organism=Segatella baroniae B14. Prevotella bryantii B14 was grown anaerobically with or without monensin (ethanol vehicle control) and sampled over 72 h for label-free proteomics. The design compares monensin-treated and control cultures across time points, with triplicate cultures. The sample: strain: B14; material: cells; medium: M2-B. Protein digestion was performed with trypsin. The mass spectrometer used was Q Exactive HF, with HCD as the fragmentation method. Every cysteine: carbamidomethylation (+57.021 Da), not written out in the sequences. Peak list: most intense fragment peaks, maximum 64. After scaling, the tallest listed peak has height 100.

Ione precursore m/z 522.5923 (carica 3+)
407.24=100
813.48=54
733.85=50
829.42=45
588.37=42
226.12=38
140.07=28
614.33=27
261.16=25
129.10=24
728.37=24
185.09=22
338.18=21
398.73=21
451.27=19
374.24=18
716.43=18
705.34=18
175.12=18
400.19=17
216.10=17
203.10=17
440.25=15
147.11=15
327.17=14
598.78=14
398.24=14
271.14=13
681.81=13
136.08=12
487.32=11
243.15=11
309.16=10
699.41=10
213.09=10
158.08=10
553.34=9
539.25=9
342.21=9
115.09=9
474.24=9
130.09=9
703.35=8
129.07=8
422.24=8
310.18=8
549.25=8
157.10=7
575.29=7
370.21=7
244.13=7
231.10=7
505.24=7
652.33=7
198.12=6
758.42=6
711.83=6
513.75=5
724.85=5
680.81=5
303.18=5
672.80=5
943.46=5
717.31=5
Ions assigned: 175.12 is y1 +R | 303.18 is y3 +AG | 474.24 is y5 +GN | 575.29 is y6 +T | 703.35 is y8 +GA | 549.25 is y12 2+ | 598.78 is y13 2+ +V | 705.34 is y16 2+ +GGV | 733.85 is y17 2+ +G | 157.10 is b2 +VG | 271.14 is b4 +GG | 370.21 is b5 +V | 400.19 is y4-NH3 | 724.85 is y17-H2O 2+ | 451.27 is b6-H2O | 129.10 is a2 | 243.15 is a4 | 342.21 is a5
Rank 1: VGGGVVVTGDGATGNAGR + a sodium ion in place of a proton (+21.982 Da) (site open)
Confidence: 0.90
Other possibilities: none
From protein: Putative lipoprotein (PBR_1964, D8DWD4)
Measured neutral mass: 1564.755 Da